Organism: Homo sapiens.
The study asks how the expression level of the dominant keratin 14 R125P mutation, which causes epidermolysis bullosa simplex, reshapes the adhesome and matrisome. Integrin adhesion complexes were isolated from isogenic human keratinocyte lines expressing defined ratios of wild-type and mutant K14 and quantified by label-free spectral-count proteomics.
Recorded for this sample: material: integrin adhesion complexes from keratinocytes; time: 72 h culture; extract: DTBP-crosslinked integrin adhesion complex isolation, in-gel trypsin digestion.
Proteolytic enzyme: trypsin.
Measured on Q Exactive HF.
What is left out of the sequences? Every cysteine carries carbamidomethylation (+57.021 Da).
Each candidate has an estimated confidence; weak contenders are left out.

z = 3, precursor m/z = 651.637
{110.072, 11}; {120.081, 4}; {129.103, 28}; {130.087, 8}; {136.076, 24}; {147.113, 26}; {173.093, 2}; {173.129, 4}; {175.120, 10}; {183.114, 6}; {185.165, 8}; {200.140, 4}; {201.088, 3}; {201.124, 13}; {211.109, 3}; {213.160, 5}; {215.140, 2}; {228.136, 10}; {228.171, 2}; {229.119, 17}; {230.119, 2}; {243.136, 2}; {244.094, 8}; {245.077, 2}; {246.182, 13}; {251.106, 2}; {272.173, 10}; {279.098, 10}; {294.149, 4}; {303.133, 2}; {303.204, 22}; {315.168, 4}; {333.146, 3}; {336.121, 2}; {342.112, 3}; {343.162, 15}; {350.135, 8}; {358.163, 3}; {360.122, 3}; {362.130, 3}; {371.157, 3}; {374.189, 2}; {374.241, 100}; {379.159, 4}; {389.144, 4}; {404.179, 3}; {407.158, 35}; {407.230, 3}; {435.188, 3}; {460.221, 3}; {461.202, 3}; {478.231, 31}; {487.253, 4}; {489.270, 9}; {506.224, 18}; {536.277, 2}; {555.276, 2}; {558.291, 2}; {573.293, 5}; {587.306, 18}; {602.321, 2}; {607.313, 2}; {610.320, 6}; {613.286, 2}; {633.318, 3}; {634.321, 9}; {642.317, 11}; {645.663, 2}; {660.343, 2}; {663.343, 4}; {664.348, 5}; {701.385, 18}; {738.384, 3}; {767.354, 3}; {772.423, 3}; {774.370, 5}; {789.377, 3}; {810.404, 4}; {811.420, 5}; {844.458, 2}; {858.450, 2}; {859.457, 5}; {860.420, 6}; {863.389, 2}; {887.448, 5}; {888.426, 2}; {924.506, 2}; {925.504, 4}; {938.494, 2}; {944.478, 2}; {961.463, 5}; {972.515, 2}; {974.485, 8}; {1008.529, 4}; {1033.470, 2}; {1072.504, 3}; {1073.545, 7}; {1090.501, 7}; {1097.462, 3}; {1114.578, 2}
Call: LNEELEKSNECAEM(ox)LK [fairly high, 90%]
Mods: oxidation on M14 | Formula: C79H133N21O32S2 | Calculated monoisotopic mass: 1951.8867 Da | Share of listed intensity explained: 13% | From protein: Isoform 3 of Dystonin (DST, Q03001-3) | Location: 1558-1573 | Species: Homo sapiens | Precursor neutral mass: 1951.889 Da | Residues the ladder does not order: L1-N2, E3-E6, S8-E10, M14-L15
Annotation:
129.103 → y1-18
130.087 → y1-17
147.113 → y1
200.140 → a2
211.109 → b2-17
228.136 → b2
407.230 → y3
536.277 → y4
607.313 → y5
613.286 → y10^2
767.354 → y6
863.389 → y14^2
1033.470 → y9-64
1097.462 → y9